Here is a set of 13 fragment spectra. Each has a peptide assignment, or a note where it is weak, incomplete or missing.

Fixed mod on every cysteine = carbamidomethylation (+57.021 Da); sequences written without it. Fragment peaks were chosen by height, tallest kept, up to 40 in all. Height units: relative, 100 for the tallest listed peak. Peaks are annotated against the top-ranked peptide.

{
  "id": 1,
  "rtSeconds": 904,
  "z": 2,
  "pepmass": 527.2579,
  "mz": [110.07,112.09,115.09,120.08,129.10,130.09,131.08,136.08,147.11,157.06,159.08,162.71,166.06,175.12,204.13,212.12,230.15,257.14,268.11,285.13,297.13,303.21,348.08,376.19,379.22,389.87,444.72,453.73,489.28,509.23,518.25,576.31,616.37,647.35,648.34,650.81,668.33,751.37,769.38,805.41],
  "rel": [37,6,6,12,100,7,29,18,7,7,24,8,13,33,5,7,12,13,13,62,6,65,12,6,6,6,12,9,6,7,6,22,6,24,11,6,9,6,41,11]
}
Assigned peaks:
175.12,y1
303.21,y2
668.33,y5
769.38,y6
453.73,y7^2
285.13,b2
751.37,y6-H2O
376.19,y6-H2O^2
444.72,y7-H2O^2
257.14,a2
518.25,parent-H2O^2
110.07,immonium H
112.09,immonium R-NH3
120.08,immonium F
136.08,immonium Y
Rank 1: FHTSYDKR
Confidence: good, 85%
Also possible: none found
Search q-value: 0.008

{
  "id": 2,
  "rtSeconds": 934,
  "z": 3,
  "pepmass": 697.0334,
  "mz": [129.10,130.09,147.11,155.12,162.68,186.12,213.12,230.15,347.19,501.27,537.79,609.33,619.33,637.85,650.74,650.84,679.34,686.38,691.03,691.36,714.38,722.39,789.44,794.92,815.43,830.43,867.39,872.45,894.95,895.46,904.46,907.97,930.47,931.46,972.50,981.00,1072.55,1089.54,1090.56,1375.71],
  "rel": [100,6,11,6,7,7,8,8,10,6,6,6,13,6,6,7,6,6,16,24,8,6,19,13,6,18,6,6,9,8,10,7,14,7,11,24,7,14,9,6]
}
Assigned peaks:
147.11,y1
347.19,y3
619.33,y6
789.44,y8
904.46,y9
1089.54,y11
609.33,y12^2
637.85,y13^2
1375.71,y14
794.92,y17^2
830.43,y18^2
894.95,y19^2
930.47,y20^2
981.00,y21^2
230.15,b2
501.27,b5
714.38,b8
815.43,b9
872.45,b10
650.84,b14^2
679.34,b15^2
129.10,y1-H2O
130.09,y1-NH3
972.50,y21-NH3^2
213.12,b2-NH3
686.38,a8
691.03,parent-H2O^3
691.36,parent-NH3^3
186.12,internal GK
Rank 1: KTAEAGGVTGKGQDGIGSKAEK
Confidence: firm, 99%
Also possible: none found
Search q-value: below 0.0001

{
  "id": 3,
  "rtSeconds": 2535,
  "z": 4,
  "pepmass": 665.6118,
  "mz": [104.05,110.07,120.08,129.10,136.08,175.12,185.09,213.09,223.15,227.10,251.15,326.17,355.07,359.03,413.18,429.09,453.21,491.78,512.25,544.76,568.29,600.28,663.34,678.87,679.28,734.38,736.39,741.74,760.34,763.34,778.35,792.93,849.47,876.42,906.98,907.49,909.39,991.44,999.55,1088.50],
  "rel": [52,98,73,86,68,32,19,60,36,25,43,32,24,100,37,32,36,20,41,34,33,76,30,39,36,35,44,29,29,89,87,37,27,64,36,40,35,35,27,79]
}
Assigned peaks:
175.12,y1
568.29,y4
678.87,y10^2
736.39,y11^2
792.93,y12^2
849.47,y13^2
906.98,y14^2
741.74,y18^3
251.15,b2
663.34,b6
734.38,b7
223.15,a2
110.07,immonium H
136.08,immonium Y
Rank 1: HLVSPEALDLLDKLLRYDHQQR
Confidence: firm, 99%
Also possible: none found
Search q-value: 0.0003

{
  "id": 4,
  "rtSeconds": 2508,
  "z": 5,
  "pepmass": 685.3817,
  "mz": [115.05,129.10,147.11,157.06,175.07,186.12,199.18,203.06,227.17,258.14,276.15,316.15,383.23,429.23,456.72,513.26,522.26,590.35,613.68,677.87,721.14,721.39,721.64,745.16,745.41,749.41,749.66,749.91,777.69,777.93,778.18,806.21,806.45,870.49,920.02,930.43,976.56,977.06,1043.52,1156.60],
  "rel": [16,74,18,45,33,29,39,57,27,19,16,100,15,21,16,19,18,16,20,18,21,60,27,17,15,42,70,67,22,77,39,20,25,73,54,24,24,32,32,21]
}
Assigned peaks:
147.11,y1
276.15,y2
590.35,y5
677.87,y11^2
721.39,y12^2
777.93,y13^2
870.49,y15^2
920.02,y16^2
613.68,y16^3
976.56,y17^2
203.06,b2
316.15,b3
429.23,b4
129.10,y1-H2O
258.14,y2-H2O
175.07,a2
186.12,internal GK
199.18,internal LL-CO
227.17,internal LL
977.06,y17^2+i
Rank 1: SDLLLSGRDWNTLIVGKLSPWIRPDSKVEK
Confidence: good, 90%
Also possible: none found
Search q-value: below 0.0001

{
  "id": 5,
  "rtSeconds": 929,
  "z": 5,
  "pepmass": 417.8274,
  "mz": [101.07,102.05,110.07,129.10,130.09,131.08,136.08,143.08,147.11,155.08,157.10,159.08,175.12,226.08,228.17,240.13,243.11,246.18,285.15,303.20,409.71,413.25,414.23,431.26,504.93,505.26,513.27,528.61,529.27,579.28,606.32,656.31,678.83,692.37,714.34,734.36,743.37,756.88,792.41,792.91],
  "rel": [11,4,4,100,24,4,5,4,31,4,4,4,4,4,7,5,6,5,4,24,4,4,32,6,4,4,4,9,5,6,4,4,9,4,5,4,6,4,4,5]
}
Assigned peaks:
147.11,y1
246.18,y2
303.20,y3
431.26,y4
228.17,b2
692.37,b11^2
756.88,b12^2
504.93,b12^3
792.41,b13^2
528.61,b13^3
129.10,y1-H2O
130.09,y1-NH3
413.25,y4-H2O
414.23,y4-NH3
505.26,b8-H2O^2
143.08,internal AA
157.10,internal GV
243.11,internal NQ
285.15,internal QGV
101.07,immonium Q
102.05,immonium E
110.07,immonium H
136.08,immonium Y
792.91,b13^2+i
Rank 1: VKNQYEKHKEVEAAQGVK
Confidence: good, 90%
Also possible: none found
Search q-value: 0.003

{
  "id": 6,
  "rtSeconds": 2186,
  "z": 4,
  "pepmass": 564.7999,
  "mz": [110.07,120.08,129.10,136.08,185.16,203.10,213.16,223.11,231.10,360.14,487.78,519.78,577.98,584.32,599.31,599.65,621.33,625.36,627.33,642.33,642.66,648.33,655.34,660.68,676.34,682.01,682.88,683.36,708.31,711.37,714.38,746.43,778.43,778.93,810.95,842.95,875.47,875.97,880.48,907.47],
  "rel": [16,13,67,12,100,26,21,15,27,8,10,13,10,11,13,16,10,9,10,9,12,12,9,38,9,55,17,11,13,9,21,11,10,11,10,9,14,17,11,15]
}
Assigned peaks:
519.78,y9^2
714.38,y12^2
778.43,y13^2
842.95,y14^2
907.47,y15^2
648.33,y16^3
682.01,y17^3
213.16,b2
487.78,y9-CH4SO^2
746.43,y13-CH4SO^2
810.95,y14-CH4SO^2
875.47,y15-CH4SO^2
185.16,a2
360.14,internal TEE
120.08,immonium F
778.93,y13^2+i
875.97,y15-CH4SO^2+i
Rank 1: VITEEEKNFKAFASLRM(ox)AR
Confidence: good, 90%
Also possible: none found
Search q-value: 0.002

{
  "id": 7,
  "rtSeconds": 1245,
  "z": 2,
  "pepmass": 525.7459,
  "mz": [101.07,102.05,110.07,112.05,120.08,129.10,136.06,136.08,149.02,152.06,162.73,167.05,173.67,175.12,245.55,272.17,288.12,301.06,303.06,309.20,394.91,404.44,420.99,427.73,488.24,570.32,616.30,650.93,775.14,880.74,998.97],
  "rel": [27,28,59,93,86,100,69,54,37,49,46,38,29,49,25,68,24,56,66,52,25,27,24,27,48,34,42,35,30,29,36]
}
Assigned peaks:
175.12,y1
272.17,y2
488.24,y4
616.30,y5
288.12,b3
102.05,a1
101.07,immonium Q
120.08,immonium F
Rank 1: ESAFQSEPR
Confidence: fair, 80%
Also possible: none found

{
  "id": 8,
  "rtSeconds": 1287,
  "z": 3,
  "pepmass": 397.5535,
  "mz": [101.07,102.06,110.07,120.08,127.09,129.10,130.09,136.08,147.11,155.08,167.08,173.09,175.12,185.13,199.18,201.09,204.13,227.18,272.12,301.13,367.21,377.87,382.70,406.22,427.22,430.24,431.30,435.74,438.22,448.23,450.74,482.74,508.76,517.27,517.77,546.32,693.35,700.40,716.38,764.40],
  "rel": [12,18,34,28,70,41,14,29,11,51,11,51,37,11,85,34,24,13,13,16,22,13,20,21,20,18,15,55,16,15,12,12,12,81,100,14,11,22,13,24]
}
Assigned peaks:
175.12,y1
693.35,y5
764.40,y6
382.70,y6^2
482.74,y8^2
227.18,b2
199.18,a2
272.12,internal EAA
102.06,immonium E
120.08,immonium F
Rank 1: LLEAAEFLER
Confidence: speculative, 35%
Also possible: LLQVGYTPDGK (speculative, 20%)

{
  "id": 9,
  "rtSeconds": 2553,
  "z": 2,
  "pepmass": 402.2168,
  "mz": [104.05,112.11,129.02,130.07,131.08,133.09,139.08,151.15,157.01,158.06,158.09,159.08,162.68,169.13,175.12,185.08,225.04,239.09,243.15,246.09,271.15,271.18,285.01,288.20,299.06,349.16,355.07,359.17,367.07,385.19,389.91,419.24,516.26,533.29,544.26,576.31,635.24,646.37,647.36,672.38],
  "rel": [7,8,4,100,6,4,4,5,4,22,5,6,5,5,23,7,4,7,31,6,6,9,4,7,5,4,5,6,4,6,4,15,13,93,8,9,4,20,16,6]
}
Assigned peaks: no assignments
Rank 1: no peptide assigned

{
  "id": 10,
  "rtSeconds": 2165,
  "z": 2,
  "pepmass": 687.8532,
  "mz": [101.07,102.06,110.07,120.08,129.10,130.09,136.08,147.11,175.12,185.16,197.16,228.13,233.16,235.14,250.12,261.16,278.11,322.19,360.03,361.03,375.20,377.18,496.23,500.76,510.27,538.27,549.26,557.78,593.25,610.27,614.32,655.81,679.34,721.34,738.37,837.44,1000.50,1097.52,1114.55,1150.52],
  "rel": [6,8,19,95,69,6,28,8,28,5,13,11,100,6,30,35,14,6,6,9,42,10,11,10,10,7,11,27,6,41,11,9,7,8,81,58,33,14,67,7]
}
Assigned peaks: no assignments
Rank 1: no confident match

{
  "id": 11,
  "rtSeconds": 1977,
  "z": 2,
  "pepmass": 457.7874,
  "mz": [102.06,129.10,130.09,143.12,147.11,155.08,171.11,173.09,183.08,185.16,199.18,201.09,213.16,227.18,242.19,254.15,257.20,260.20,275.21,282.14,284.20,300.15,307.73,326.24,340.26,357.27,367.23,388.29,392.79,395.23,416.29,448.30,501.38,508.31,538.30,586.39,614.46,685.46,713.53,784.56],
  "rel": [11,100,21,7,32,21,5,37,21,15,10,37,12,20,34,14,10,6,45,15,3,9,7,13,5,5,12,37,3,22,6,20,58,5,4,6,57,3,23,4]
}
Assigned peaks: no assignments
Rank 1: no reliable match

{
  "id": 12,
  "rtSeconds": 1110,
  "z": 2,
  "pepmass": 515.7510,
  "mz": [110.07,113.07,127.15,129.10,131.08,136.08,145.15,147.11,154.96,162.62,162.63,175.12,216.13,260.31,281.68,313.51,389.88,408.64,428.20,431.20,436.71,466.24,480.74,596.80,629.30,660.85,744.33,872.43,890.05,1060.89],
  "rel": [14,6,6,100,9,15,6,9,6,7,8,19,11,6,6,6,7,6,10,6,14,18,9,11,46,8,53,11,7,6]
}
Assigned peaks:
175.12,y1
466.24,y4
629.30,y5
744.33,y6
872.43,y7
436.71,y7^2
428.20,y7-NH3^2
131.08,a2
216.13,internal SK
136.08,immonium Y
Rank 1: ASKDYSGFR
Confidence: good, 95%
Also possible: none found
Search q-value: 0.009

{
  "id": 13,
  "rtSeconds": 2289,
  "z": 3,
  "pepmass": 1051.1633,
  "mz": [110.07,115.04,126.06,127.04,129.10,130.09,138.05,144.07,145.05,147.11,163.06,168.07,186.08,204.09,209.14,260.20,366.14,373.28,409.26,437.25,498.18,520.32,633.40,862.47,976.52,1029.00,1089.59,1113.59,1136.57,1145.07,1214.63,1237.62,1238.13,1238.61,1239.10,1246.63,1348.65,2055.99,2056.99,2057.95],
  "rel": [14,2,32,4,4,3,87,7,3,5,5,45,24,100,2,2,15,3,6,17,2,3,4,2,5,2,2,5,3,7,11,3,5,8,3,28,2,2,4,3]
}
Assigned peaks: no assignments
Rank 1: no peptide assigned

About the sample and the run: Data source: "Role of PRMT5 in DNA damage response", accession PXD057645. Sampled organism(s): Homo sapiens. enzyme=trypsin. These are HCD spectra acquired on Orbitrap Exploris 240.